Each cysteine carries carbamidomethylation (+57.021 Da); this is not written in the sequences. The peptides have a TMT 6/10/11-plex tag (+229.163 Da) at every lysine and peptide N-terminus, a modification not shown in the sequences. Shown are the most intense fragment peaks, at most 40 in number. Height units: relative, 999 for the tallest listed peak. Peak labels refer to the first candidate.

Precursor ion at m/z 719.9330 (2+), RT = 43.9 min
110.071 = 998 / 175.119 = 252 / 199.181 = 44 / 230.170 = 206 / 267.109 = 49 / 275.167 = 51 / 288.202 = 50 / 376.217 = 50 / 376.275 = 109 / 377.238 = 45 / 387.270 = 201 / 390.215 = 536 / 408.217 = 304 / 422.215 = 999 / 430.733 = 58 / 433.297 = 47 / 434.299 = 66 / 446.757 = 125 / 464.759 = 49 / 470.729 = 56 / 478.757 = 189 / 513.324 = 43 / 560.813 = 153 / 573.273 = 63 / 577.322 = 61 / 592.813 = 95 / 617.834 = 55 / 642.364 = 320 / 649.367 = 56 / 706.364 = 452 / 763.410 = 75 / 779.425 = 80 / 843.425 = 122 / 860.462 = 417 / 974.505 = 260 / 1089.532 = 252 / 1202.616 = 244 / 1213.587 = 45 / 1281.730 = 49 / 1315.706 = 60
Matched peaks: no ion series assigned
Plausible peptides: unassigned
Observed mass: 1437.851 Da

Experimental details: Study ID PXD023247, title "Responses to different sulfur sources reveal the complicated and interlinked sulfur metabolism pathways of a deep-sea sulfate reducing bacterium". Source species: Oceanidesulfovibrio marinus. Recorded for this sample: run type: fraction series; strain: CS1; material: cells. The protease used was trypsin. The instrument in this experiment was Q Exactive Plus; ions were fragmented by HCD.